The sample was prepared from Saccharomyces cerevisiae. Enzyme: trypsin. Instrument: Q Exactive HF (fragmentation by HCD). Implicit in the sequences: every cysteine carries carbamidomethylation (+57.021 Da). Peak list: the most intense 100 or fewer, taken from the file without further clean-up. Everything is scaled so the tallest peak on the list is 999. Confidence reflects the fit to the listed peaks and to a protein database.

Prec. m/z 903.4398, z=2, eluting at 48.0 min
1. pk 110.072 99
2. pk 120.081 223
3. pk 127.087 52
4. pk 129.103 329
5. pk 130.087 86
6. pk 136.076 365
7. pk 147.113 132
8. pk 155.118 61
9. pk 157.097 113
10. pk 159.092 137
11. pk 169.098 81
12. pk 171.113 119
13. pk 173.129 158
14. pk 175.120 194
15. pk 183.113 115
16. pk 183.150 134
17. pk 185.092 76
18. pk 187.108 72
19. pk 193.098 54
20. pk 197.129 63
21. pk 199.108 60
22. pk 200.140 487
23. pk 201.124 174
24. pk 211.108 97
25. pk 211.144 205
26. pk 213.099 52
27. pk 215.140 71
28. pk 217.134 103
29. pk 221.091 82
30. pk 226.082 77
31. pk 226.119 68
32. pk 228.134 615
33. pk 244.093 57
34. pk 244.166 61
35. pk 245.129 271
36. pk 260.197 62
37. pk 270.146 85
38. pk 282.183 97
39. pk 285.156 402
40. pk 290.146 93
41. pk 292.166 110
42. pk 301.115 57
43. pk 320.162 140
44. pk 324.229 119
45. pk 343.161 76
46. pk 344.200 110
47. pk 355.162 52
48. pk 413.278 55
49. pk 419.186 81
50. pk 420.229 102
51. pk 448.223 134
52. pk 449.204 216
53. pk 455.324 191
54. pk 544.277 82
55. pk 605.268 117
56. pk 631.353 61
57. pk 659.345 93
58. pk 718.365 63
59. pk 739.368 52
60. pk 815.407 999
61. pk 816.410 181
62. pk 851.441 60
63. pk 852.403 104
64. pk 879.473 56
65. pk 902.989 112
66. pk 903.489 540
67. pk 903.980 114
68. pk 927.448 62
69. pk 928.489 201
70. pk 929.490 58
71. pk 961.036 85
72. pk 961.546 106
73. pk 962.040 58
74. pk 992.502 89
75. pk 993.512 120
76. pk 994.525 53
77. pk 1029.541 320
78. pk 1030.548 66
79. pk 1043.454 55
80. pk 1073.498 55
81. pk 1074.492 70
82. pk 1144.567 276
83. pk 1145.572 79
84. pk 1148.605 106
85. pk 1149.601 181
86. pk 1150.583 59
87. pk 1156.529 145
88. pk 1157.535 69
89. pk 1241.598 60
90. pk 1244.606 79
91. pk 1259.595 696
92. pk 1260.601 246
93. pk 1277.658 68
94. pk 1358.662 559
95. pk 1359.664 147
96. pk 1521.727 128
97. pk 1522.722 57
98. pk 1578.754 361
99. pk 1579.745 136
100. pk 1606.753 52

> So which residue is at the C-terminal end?
Residue: arginine (R).

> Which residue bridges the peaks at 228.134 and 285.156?
The distance between the peaks is 57.022, which fits the residue mass of glycine (G), 57.021.

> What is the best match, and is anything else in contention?
NLGYVDDTLPLWEDR
Conf.: 0.99

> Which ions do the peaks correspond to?
y1: 175.12
y2: 290.15
y3: 419.19
y4: 605.27
y5: 718.37
y6: 815.41
y7: 928.49
y8: 1029.54
y9: 1144.57
y10: 1259.60
y11: 1358.66
y12: 1521.73
y13: 1578.75
b2: 228.13
b3: 285.16
b4: 448.22
y10-H2O: 1241.60
b2-NH3: 211.11
a2: 200.14
a4: 420.23
int LG: 171.11
int LP-CO: 183.15
int GY-CO: 193.10
int TL-H2O: 197.13
int LP: 211.14
int TL: 215.14
int GY: 221.09
int GYV: 320.16
int LPL: 324.23
Imm-Y: 136.08
Imm-W: 159.09
y6 13C: 816.41
y7 13C: 929.49
y8 13C: 1030.55
y9 13C: 1145.57
y10 13C: 1260.60
y11 13C: 1359.66
y12 13C: 1522.72
y13 13C: 1579.75

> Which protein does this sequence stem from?
Protein SGT1 (SGT1, Q08446), residues 116 to 130.

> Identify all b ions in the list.
b2, b3 and b4.

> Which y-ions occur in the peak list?
y1, y2, y3, y4, y5, y6, y7, y8, y9, y10, y11, y12 and y13.

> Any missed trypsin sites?
No site was missed.